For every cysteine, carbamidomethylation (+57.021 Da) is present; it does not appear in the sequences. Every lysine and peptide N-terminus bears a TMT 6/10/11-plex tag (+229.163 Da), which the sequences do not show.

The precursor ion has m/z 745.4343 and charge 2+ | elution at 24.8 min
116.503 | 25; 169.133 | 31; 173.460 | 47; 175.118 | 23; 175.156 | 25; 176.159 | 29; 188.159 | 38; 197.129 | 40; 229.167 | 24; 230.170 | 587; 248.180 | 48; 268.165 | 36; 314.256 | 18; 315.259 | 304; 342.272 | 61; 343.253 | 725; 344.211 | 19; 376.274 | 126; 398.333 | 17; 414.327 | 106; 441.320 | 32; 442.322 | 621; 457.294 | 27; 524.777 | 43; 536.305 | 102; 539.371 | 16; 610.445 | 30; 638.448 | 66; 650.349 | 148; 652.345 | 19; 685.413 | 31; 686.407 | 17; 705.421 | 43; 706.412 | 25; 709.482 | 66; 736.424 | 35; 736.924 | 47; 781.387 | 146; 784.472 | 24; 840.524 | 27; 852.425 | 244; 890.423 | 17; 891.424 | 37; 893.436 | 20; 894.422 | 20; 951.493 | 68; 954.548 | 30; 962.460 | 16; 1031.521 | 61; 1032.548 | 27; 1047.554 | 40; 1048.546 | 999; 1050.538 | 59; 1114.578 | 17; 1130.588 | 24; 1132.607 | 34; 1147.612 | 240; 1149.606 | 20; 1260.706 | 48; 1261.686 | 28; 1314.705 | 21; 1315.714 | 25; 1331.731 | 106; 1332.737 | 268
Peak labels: 169.13 is VP-CO internal, 197.13 is VP internal, 230.17 is cleaved tag, 268.17 is PVA internal, 315.26 is a1, 343.25 is b1, 376.27 is y1, 414.33 is a2, 442.32 is b2, 524.78 is y7^2+, 536.31 is y2, 539.37 is b3, 610.45 is a4, 638.45 is b4, 650.35 is y3, 709.48 is b5, 736.42 is parent-H2O^2+, 736.92 is parent-NH3^2+, 781.39 is y4, 840.52 is b6, 852.43 is y5, 951.49 is y6, 1031.52 is y7-NH3, 1048.55 is y7, 1130.59 is y8-NH3, 1147.61 is y8
Peptide call: IVPVAMNCK (0.99)
PTMs: only the fixed ones
Molecular formula: C60[13C]8H118N14[15N]2O16S2
Monoisotopic mass: 1488.8562 Da
Precursor error: -1.5 ppm
Matched intensity: 78%
Neutral mass: 1488.854 Da

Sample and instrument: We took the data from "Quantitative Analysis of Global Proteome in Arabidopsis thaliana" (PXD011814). Sample source (organism): Arabidopsis thaliana. Sample details: material: seedling. The protein sample was treated with trypsin for digestion. Fragmentation: HCD; instrument: Q Exactive.